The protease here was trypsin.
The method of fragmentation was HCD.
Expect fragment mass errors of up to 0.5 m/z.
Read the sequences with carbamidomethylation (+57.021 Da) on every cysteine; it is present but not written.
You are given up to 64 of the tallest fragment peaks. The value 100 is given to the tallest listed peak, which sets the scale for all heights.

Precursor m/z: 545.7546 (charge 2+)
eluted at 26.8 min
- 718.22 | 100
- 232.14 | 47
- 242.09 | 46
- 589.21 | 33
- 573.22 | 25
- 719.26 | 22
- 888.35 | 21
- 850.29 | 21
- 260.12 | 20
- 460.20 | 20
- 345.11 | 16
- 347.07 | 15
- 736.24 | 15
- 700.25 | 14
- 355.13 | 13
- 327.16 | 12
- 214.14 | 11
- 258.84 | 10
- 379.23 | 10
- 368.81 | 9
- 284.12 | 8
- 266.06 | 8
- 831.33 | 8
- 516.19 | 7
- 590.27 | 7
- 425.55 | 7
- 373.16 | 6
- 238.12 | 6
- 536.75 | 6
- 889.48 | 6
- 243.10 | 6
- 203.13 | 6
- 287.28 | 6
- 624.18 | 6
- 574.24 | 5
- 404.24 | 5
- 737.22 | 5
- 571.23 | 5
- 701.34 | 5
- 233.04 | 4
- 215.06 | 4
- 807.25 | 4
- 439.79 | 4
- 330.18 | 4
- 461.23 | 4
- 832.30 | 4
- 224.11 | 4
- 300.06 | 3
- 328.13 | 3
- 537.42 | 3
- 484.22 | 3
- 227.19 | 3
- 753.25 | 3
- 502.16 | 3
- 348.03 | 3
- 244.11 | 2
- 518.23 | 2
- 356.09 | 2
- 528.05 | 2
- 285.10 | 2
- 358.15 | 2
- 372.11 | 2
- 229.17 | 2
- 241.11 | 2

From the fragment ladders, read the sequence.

The precursor sits at m/z 545.7546 with charge 2+, so the neutral mass is 1089.495 Da.

Starting from water plus a proton (19.018), the y series reads from the C-terminus:
y2 232.14: +213.12 = tentatively G + R, or N + V, order unknown
y3 347.07: +114.93 = D
y4 460.20: +113.13 = L/I
y5 589.21: +129.01 = E
y6 718.22: +129.01 = E
y8 888.35: +170.13 = tentatively A + V, or G + L/I, order unknown
The gap from the last y ion to the whole peptide (MH+) is 202.15, which corresponds to tentatively A + M, or D + S, or T + T, order unknown

The b series goes from the N-terminus, and its starting value is a proton (1.007):
b2 203.13: +202.12 = tentatively A + M, or D + S, or T + T, order unknown
b3 260.12: +56.99 = G
b4 373.16: +113.04 = L/I
b5 502.16: +129.00 = E

So far the sequence reads [gap 202.12]GLEELD[gap 213.12], with masses in place of the unread parts. Leu and Ile weigh the same, so both are written L.

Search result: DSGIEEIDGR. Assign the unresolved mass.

202.12 Da is DS, whose residues add up to 202.059.
213.12 Da is GR, whose residues add up to 213.123.
The whole peptide comes to 1089.494 Da, against 1089.495 measured.

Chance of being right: 0.99
Fragment matches: 203.13 b2, 214.14 y2-H2O, 232.14 y2, 242.09 b3-H2O, 260.12 b3, 345.11 a4, 347.07 y3, 355.13 b4-H2O, 373.16 b4, 460.20 y4, 461.23 y4 iso1, 484.22 b5-H2O, 502.16 b5, 571.23 y5-H2O, 589.21 y5, 590.27 y5 iso1, 700.25 y6-H2O, 701.34 y6-H2O iso1, 718.22 y6, 719.26 y6 iso1, 888.35 y8, 889.48 y8 iso1